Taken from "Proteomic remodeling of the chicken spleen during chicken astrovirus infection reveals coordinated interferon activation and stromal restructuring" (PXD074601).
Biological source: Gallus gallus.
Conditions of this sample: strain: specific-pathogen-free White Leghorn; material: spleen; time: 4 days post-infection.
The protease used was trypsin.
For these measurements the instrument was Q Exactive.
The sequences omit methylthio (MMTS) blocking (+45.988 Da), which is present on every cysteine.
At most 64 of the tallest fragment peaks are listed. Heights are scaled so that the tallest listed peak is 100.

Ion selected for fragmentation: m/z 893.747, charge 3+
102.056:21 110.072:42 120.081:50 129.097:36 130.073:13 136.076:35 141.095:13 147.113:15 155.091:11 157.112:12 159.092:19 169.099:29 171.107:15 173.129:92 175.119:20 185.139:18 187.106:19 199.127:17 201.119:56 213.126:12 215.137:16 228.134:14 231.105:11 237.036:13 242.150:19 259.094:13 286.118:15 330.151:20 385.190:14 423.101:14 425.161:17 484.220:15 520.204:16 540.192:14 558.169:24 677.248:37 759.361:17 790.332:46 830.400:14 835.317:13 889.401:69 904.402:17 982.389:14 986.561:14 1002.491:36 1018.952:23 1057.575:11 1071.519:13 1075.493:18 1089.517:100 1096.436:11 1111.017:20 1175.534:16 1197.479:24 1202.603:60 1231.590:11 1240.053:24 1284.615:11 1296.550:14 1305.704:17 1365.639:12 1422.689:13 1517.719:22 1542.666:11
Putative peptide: SLEEALTGAHGAFVVTNFWEHCSK [firm]
PTMs: only the fixed ones
Molecular formula: C119H175N31O36S2
Theoretical neutral mass: 2678.2257 Da
Protein: NmrA-like family domain-containing protein 1 (NMRAL1, Q5ZID0)
Protein's organism: Gallus gallus
Precursor neutral mass: 2678.219 Da
Residues the ladder does not order: S1-L2, T7-A9, H10-A12, W19-E20, H21-S23
Peaks accounted for:
102.056  Imm-E
110.072  Imm-H
120.081  Imm-F
147.113  y_1+
159.092  Imm-W
173.129  a_2+
201.119  b_2+
520.204  y_4+
835.317  y_6+
904.402  y_15++
982.389  y_7+
1018.952  y_18++
1071.519  b_20-H2O++
1075.493  y_19++
1096.436  y_8+
1111.017  y_20++
1175.534  y_21++
1197.479  y_9+
1240.053  y_22++
1284.615  b_13+
1296.550  y_10+
1542.666  y_12+